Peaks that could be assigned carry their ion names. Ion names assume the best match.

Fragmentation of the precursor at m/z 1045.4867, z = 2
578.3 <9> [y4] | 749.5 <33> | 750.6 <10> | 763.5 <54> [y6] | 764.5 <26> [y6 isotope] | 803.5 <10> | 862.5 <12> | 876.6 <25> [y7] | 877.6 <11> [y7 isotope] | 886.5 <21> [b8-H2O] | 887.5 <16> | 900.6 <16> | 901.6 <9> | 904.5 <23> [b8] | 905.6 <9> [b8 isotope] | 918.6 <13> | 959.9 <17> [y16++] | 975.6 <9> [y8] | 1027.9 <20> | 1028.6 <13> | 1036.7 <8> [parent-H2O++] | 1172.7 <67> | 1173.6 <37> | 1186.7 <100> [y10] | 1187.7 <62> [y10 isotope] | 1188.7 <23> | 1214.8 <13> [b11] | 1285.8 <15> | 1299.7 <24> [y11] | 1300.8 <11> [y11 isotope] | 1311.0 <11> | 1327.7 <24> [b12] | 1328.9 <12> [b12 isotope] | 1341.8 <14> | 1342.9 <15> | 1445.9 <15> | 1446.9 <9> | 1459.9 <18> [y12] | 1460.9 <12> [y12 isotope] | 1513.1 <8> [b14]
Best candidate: ATGQC[+57.0215]LC[+57.0215]LPNVIGQNC[+71.0371]DR (unlikely, 35%)
Observed mass: 2088.959 Da

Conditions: Sample source (organism): Homo sapiens. enzyme=trypsin. Method used for fragmentation: CID. Fragment masses are of low resolution, good to about 0.5 m/z.